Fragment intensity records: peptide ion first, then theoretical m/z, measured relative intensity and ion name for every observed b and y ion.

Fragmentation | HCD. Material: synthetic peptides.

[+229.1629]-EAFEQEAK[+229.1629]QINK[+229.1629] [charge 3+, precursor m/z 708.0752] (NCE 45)
359.21 100 b_1
376.28 37 y_1
430.25 72 b_2
490.32 42 y_2
544.86 2 y_5 2+
577.32 40 b_3
603.40 22 y_3
696.38 4 b_8 2+
706.36 43 b_4
731.46 12 y_4
834.42 26 b_5
963.46 26 b_6
1034.50 16 b_7

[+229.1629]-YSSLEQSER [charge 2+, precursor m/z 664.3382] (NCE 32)
175.12 100 y_1
304.16 4 y_2
391.19 6 y_3
393.23 35 b_1
480.27 14 b_2
519.25 38 y_4
567.30 20 b_3
648.29 8 y_5
680.38 35 b_4
761.38 8 y_6
809.42 75 b_5
848.41 15 y_7
935.44 52 y_8
937.48 40 b_6
1024.51 18 b_7
1153.56 57 b_8

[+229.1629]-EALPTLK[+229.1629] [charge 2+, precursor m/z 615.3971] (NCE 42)
359.21 71 b_1
376.28 42 y_1
430.25 100 b_2
489.36 16 y_2
543.33 41 b_3
590.41 8 y_3
640.39 2 b_4
687.46 45 y_4
741.43 5 b_5
800.54 4 y_5
854.52 2 b_6
871.58 4 y_6

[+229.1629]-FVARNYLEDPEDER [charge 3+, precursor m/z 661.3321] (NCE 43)
175.12 49 y_1
304.16 100 y_2
323.15 2 y_5 2+
352.23 7 b_4 2+
377.24 14 b_1
409.25 6 b_5 2+
419.19 7 y_3
476.31 17 b_2
490.78 5 b_6 2+
547.34 13 b_3
548.23 2 y_4
611.84 8 b_8 2+
645.28 51 y_5
669.36 26 b_9 2+
760.31 1 y_6
839.92 1 b_12 2+
889.35 1 y_7
1002.44 1 y_8

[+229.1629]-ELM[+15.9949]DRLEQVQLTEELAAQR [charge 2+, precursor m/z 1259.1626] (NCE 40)
175.12 100 y_1
303.18 17 y_2
359.21 71 b_1
374.21 17 y_3
445.25 14 y_4
472.30 24 b_2
558.34 57 y_5
687.38 38 y_6
816.42 10 y_7
892.49 33 y_15 2+
917.47 19 y_8
950.00 19 y_16 2+
1030.55 19 y_9
1158.61 19 y_10
1260.65 12 b_8
1514.78 10 y_13

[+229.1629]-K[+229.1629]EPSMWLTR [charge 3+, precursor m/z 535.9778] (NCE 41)
175.12 100 y_1
276.17 16 y_2
294.22 20 b_1 2+
358.74 46 b_2 2+
389.25 13 y_3
407.27 9 b_3 2+
450.78 78 b_4 2+
516.30 77 b_5 2+
575.33 20 y_4
587.43 8 b_1
609.34 30 b_6 2+
665.88 9 b_7 2+
706.37 13 y_5
716.47 4 b_2
793.40 12 y_6
890.46 59 y_7
900.56 6 b_4
1019.50 15 y_8
1031.60 10 b_5

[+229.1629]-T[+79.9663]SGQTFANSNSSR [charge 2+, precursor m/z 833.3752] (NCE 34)
175.12 54 y_1
262.15 19 y_2
349.18 20 y_3
411.18 83 b_1
463.23 13 y_4
498.22 16 b_2
550.26 45 y_5
555.24 10 b_3
628.29 3 y_12 2+
664.30 33 y_6
683.30 25 b_4
735.34 47 y_7
882.41 45 y_8
931.41 5 b_6
983.45 48 y_9
1002.45 13 b_7
1111.51 16 y_10
1116.49 9 b_8
1168.53 41 y_11
1255.57 100 y_12

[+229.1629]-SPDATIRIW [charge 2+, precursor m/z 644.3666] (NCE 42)
205.10 13 y_1
317.20 55 b_1
318.18 7 y_2
474.28 10 y_3
485.78 32 b_7 2+
529.28 81 b_3
542.32 4 b_8 2+
587.37 8 y_4
600.32 46 b_4
688.41 8 y_5
701.37 73 b_5
759.45 100 y_6
814.45 16 b_6
874.48 9 y_7
971.53 37 y_8

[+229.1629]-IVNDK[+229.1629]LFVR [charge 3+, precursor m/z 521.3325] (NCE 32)
175.12 56 y_1
274.19 4 y_2
343.25 16 b_1
421.26 3 y_3
442.32 6 b_2
446.30 83 y_5 2+
503.82 5 y_6 2+
514.83 72 b_5 2+
534.34 5 y_4
556.37 5 b_3
560.84 9 y_7 2+
571.37 78 b_6 2+
610.37 37 y_8 2+
644.91 100 b_7 2+
671.39 43 b_4
694.44 70 b_8 2+
891.60 1 y_5
1120.67 2 y_7

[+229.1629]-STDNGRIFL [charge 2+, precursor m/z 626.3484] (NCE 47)
132.10 10 y_1
279.17 22 y_2
317.20 33 b_1
418.25 28 b_2
430.72 27 b_6 2+
533.28 100 b_3
605.38 8 y_5
647.32 28 b_4
704.34 40 b_5
719.42 50 y_6
834.45 6 y_7
935.49 6 y_8

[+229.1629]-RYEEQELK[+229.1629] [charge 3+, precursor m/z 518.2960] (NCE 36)
193.64 9 b_1 2+
275.17 4 b_2 2+
339.69 30 b_3 2+
376.28 100 y_1
386.27 4 b_1
404.21 35 b_4 2+
468.24 30 b_5 2+
489.36 72 y_2
532.76 54 b_6 2+
589.31 17 b_7 2+
618.40 38 y_3
678.38 3 b_3
746.46 18 y_4
807.42 12 b_4
875.50 9 y_5
1064.52 14 b_6
1177.61 5 b_7

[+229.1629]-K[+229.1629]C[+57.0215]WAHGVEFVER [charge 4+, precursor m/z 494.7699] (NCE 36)
175.12 25 y_1
294.22 2 b_1 2+
304.16 8 y_2
374.23 12 b_2 2+
381.22 25 b_5 3+
400.22 32 b_6 3+
403.23 13 y_3
433.25 3 b_7 3+
467.27 42 b_3 2+
476.26 9 b_8 3+
486.75 6 y_8 2+
502.79 100 b_4 2+
525.28 3 b_9 3+
550.30 31 y_4
571.32 16 b_5 2+
599.83 23 b_6 2+
601.32 2 b_11 3+
649.37 4 b_7 2+
679.34 43 y_5
713.89 6 b_8 2+
747.46 1 b_2
778.41 13 y_6
787.42 2 b_9 2+
835.43 34 y_7
933.54 2 b_3
972.49 4 y_8
1004.58 5 b_4